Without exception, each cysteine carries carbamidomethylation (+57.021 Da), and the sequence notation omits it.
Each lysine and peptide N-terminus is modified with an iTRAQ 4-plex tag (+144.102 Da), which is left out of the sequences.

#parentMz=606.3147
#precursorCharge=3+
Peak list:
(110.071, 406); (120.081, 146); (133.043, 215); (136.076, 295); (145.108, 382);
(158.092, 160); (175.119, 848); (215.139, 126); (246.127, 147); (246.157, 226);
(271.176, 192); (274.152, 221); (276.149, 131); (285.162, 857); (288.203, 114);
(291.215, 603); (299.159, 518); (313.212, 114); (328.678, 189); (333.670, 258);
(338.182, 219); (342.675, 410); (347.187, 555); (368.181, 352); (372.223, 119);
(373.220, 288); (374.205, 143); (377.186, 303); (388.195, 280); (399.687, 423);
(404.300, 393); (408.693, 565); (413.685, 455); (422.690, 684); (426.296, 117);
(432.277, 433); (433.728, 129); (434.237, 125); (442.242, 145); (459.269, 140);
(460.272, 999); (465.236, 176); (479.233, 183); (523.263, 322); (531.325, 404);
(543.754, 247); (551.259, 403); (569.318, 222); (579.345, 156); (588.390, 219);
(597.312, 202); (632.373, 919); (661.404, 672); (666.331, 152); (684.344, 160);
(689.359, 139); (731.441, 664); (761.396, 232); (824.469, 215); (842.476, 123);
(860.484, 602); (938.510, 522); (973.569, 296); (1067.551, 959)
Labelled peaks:
175.119  y1 +R
288.203  y2 +L
531.325  y5 +AAT
632.373  y6 +T
731.441  y7 +V
860.484  y8 +E
973.569  y9 +L
373.220  b2 +LD
597.312  b4 +SH
299.159  b4++
684.344  b5 +S
342.675  b5++
422.690  b6++ +C
479.233  b7++ +L
543.754  b8++ +E
158.092  y1-NH3
271.176  y2-NH3
372.223  y3-NH3
842.476  y8-H2O
442.242  b3-H2O
666.331  b5-H2O
333.670  b5-H2O++
413.685  b6-H2O++
569.318  a4
110.071  immonium H
133.043  immonium C(cam)
145.108  cleaved tag
Proposed peptide: LDSHSCLEVTAATLR (0.99)
Modifications: only the fixed ones | Elemental formula: C73[13C]3H129N22[15N]O26S | Mass error: -2.6 ppm | Bond coverage: 10 of 14 | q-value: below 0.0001 | Observed mass: 1815.922 Da | Order not shown by the fragments: L1-D2, S3-H4, A11-T13

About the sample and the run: Sample organism: Mus musculus. Sample details: material: sperm; itraq mix: Cmtm4 knockout and wild type. The proteins had been digested by trypsin. The instrument was Q Exactive.